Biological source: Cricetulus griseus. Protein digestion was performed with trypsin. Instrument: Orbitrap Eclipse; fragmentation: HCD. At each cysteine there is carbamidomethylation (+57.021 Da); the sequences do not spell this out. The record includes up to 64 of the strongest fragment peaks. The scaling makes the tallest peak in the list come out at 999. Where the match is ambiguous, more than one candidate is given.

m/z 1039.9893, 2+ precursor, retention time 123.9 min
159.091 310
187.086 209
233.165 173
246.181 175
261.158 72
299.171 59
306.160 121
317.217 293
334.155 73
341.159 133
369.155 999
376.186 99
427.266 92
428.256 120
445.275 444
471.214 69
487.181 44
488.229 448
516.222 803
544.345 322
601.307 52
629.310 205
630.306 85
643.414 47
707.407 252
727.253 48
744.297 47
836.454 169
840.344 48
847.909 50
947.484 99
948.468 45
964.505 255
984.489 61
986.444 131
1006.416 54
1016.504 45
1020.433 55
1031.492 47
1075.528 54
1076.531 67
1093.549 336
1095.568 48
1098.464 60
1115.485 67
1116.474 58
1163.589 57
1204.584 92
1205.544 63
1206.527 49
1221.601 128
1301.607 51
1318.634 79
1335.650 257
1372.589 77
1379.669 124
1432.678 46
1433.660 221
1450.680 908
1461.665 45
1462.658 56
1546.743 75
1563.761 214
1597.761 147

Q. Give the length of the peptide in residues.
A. It contains 17 residues.

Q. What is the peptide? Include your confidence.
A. (-17.03)-QAWFIDNQEQEYVQAVK
Estimated confidence: very high

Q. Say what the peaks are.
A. y2 (246.181), y3 (317.217), y4 (445.275), y5 (544.345), y6 (707.407), y7 (836.454), y8 (964.505), y9 (1093.549), y10 (1221.601), y11 (1335.650), y12 (1450.680), y13 (1563.761), y16²⁺ (984.489), b3 (369.155), b4 (516.222), b5 (629.310), b8 (986.444), b9 (1115.485), b11 (1372.589), y4-H2O (427.266), y4-NH3 (428.256), y8-NH3 (947.484), y9-H2O (1075.528), y9-NH3 (1076.531), y10-NH3 (1204.584), y11-NH3 (1318.634), y12-H2O (1432.678), y12-NH3 (1433.660), y13-NH3 (1546.743), b9-NH3 (1098.464), a3 (341.159), a4 (488.229), precursor-NH3²⁺ (1031.492), int. FI-CO (233.165), int. FI (261.158), int. VQA (299.171), int. WF-CO (306.160), int. WF (334.155), int. FID (376.186), imm(W) (159.091)

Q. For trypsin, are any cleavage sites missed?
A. No site was missed.

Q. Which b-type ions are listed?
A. b3, b4, b5, b8, b9 and b11.

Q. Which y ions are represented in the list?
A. y2, y3, y4, y5, y6, y7, y8, y9, y10, y11, y12, y13 and y16.

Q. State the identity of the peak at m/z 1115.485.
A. mz=1115.485; ion=b9; description=the first 9 residues (QAWFIDNQE), charge 1+